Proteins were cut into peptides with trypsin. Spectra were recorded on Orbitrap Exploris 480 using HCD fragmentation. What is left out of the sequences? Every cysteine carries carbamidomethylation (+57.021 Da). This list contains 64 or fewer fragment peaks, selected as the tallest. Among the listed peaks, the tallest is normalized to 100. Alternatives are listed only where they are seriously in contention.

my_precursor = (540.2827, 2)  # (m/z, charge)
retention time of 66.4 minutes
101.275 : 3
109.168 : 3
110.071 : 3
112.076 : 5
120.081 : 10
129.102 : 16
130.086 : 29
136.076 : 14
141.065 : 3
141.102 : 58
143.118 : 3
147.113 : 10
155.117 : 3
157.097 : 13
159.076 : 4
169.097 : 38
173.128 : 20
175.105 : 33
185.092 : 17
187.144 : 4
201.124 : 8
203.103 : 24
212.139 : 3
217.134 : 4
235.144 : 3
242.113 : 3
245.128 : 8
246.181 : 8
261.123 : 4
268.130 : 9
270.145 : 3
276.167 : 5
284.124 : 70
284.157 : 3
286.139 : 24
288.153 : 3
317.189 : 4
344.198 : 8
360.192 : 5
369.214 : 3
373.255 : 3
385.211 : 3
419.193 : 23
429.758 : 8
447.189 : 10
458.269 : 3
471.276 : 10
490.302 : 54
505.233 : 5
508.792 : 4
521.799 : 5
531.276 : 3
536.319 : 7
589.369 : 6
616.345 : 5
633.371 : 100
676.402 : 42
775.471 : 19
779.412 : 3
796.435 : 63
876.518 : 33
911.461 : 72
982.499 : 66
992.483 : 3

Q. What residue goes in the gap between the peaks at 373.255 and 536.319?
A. Between the peaks lies a gap of 163.064, matching tyrosine (Y), for which the residue mass is 163.063.

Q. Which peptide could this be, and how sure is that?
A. PADYPYVVR
Match probability: 99%

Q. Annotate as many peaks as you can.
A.
immonium Y: 136.076
a2: 141.102
b2: 169.097
YP internal: 261.123
b3: 284.124
y5 2+: 317.189
PYV internal: 360.192
y3: 373.255
a4: 419.193
b4: 447.189
prec-H2O 2+: 531.276
y4: 536.319
y5-NH3: 616.345
y5: 633.371
y6-NH3: 779.412
y6: 796.435
y7: 911.461
y8: 982.499

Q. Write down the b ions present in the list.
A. b2, b3 and b4.

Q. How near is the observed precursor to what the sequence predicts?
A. The m/z should be 540.2796 in theory, so the error is +5.6 ppm.

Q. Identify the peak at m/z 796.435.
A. That peak, m/z 796.435, is y6: the last 6 residues (YPYVVR), charge 1+.